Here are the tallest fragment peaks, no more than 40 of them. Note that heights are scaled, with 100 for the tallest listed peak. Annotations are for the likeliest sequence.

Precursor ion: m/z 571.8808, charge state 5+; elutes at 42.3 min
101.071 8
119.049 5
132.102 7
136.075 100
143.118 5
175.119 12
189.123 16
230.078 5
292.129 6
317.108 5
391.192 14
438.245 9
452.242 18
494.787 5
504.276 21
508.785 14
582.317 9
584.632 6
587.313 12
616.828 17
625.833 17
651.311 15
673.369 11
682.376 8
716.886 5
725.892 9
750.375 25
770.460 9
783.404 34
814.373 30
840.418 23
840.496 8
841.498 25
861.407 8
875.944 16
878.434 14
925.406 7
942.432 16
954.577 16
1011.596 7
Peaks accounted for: 175.12 -> y1 +R, 391.19 -> y3 +TD, 504.28 -> y4 +L, 651.31 -> y5 +M[+15.9949], 814.37 -> y6 +Y, 942.43 -> y7 +Q, 452.24 -> b8 2+, 508.79 -> b9 2+ +I, 582.32 -> b10 2+ +F, 625.83 -> b11 2+ +S, 682.38 -> b12 2+ +I, 725.89 -> b13 2+ +S, 783.40 -> b14 2+ +D, 840.42 -> b15 2+ +N, 875.94 -> b16 2+ +A, 587.31 -> y5-CH4SO, 750.38 -> y6-CH4SO, 878.43 -> y7-CH4SO, 925.41 -> y7-NH3, 616.83 -> b11-H2O 2+, 673.37 -> b12-H2O 2+, 716.89 -> b13-H2O 2+, 230.08 -> internal DN, 292.13 -> internal YQ, 317.11 -> internal SDN, 101.07 -> immonium Q, 136.08 -> immonium Y
Interpretation: KRSEAPPHIFSISDNAYQYM[+15.9949]LTDR
Confidence: 99%
Modifications: oxidation on M20; Formula: C125H191N35O40S; Theoretical neutral mass: 2854.3708 Da; Intensity explained: 79%; Bond coverage: 15 of 23; Neutral mass: 2854.368 Da; Order not shown by the fragments: K1-H8, T22-D23

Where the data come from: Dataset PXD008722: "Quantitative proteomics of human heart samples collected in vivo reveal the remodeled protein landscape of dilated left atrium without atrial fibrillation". In terms of species, the sample is from Homo sapiens. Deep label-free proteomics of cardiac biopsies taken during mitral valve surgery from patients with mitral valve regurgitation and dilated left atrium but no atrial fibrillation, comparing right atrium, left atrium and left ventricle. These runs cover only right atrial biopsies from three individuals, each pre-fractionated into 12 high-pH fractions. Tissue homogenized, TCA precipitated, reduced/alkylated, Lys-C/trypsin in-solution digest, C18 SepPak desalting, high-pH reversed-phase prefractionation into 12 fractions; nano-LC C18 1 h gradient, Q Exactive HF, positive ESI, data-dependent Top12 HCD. Conditions of this sample: material: right atrium biopsy; clinical group: mitral valve regurgitation; fraction: 3. The proteins had been digested by trypsin. How were the ions fragmented? By HCD.